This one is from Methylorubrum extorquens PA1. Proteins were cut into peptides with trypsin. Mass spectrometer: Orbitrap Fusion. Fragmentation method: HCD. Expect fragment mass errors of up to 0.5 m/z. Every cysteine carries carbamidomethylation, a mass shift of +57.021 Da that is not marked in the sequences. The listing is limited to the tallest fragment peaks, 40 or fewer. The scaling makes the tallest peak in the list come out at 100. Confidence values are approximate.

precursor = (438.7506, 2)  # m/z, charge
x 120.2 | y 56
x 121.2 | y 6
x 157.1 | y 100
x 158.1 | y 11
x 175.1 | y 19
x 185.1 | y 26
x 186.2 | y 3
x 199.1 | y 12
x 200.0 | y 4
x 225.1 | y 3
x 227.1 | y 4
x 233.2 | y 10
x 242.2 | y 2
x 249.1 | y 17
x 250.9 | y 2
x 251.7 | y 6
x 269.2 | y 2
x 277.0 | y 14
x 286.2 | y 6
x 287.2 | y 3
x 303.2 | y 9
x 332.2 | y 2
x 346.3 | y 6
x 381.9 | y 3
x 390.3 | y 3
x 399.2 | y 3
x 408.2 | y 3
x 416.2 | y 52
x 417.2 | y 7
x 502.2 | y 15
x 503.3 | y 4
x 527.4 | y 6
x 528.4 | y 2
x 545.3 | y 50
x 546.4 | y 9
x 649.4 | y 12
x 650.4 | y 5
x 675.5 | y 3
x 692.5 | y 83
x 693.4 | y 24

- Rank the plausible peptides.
  ALFEIQR
Assignment confidence: 99%

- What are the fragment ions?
  immonium F: 120.2
a2+: 157.1
y1+: 175.1
b2+: 185.1
y2-NH3+: 286.2
y2+: 303.2
b3+: 332.2
y3-NH3+: 399.2
y3+: 416.2
y3+ M+1: 417.2
y4+: 545.3
y4+ M+1: 546.4
y5+: 692.5
y5+ M+1: 693.4

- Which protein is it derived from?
  Formaldehyde-activating enzyme (KEC54_17400, A0AAX3W9U8), residues 136 to 142; it is shared, with other genes numbering 1.

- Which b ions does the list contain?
  b2 and b3.